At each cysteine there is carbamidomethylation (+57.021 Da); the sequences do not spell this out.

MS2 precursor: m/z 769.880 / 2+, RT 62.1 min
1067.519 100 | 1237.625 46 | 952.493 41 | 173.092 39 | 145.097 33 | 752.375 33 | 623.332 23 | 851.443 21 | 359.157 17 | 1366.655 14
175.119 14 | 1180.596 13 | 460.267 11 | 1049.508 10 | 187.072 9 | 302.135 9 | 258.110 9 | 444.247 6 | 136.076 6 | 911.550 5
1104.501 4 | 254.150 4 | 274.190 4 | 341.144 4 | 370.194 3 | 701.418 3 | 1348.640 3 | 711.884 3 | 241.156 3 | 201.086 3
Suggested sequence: TAEGIDTVEYWVR (0.99)
Monoisotopic mass: 1537.7413 Da
Bonds covered: 11 of 12
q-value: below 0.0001
From protein: DNA repair protein RecN (recN, Q57C88)
Location: 404-416
Taxon: Brucella abortus
Order not shown by the fragments: T1-A2
Fragment ions: Y immonium (136.076), a2 (145.097), b2 (173.092), y1 (175.119), int. EG (187.072), int. AE (201.086), int. AEG (258.110), y2 (274.190), b3 (302.135), b4-H2O (341.144), b4 (359.157), y3 (460.267), y4 (623.332), y5 (752.375), y6 (851.443), y7 (952.493), y8-H2O (1049.508), y8 (1067.519), y9 (1180.596), y10 (1237.625), y11 (1366.655)

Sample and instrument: The analysed material came from Brucella abortus. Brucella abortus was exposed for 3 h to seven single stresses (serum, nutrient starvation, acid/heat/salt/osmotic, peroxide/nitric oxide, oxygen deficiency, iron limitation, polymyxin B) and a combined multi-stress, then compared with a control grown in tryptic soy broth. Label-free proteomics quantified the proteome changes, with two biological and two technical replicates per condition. Proteins were subjected to digestion with trypsin. What were the spectra measured on? Q Exactive.